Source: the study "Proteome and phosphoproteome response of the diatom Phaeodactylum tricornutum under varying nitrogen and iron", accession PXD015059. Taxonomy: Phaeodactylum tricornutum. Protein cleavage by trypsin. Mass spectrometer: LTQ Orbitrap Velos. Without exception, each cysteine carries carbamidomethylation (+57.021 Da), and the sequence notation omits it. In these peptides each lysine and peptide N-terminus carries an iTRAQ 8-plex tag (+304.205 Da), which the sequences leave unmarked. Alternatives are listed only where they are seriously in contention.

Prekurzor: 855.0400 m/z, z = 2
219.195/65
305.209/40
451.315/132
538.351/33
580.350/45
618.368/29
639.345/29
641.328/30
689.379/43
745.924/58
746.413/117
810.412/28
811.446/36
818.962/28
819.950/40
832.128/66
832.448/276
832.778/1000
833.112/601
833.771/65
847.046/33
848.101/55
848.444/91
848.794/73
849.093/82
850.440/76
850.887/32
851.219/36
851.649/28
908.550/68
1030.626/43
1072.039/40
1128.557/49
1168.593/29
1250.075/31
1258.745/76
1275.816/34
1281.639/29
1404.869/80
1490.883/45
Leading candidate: EIASLLVLDK (0.90)
Modifications: only the fixed ones; Elemental formula: C64[13C]14H137N17[15N]2O22; Theoretical neutral mass: 1708.0596 Da; Precursor error: +3.4 ppm; Explained intensity: 9%; Cleavages seen: 4 of 9; Protein: AAA+ ATPase domain-containing protein (PHATRDRAFT_42728, B7FPB9); Residues: 239-248; Organism: Phaeodactylum tricornutum
Fragment ions:
219.195/65 (?)
305.209/40 (tag ion)
451.315/132 (y1)
538.351/33 (?)
580.350/45 (?)
618.368/29 (b3)
639.345/29 (?)
641.328/30 (?)
689.379/43 (?)
745.924/58 (?)
746.413/117 (?)
810.412/28 (?)
811.446/36 (?)
818.962/28 (?)
819.950/40 (?)
832.128/66 (?)
832.448/276 (?)
832.778/1000 (?)
833.112/601 (?)
833.771/65 (?)
847.046/33 (?)
848.101/55 (?)
848.444/91 (?)
848.794/73 (?)
849.093/82 (?)
850.440/76 (?)
850.887/32 (?)
851.219/36 (?)
851.649/28 (?)
908.550/68 (?)
1030.626/43 (b7)
1072.039/40 (?)
1128.557/49 (?)
1168.593/29 (?)
1250.075/31 (?)
1258.745/76 (b9)
1275.816/34 (y9)
1281.639/29 (?)
1404.869/80 (?)
1490.883/45 (?)